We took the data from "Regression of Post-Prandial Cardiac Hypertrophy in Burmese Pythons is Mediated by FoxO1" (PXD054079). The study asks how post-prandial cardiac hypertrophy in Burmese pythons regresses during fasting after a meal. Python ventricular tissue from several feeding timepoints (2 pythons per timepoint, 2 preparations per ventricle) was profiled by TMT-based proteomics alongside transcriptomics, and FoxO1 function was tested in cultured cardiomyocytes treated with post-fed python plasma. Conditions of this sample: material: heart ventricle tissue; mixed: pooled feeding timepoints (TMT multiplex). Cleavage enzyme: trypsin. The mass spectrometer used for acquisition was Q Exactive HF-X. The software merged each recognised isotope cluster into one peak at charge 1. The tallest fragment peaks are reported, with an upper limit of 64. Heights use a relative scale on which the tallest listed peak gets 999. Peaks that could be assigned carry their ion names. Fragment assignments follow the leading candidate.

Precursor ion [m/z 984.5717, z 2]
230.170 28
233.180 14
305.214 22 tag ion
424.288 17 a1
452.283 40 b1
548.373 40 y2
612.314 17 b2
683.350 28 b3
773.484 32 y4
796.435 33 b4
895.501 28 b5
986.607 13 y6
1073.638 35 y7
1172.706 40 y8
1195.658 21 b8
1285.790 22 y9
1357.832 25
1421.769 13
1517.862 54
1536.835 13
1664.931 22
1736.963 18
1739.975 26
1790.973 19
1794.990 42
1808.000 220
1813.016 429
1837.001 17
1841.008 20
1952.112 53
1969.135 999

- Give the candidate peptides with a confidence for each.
  [TMTpro]-FC[Carbamidomethyl]AIVSGRPQPK[TMTpro]
Reliability: near certain

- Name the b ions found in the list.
  b1, b2, b3, b4, b5 and b8.

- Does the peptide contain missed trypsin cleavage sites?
  No site was missed.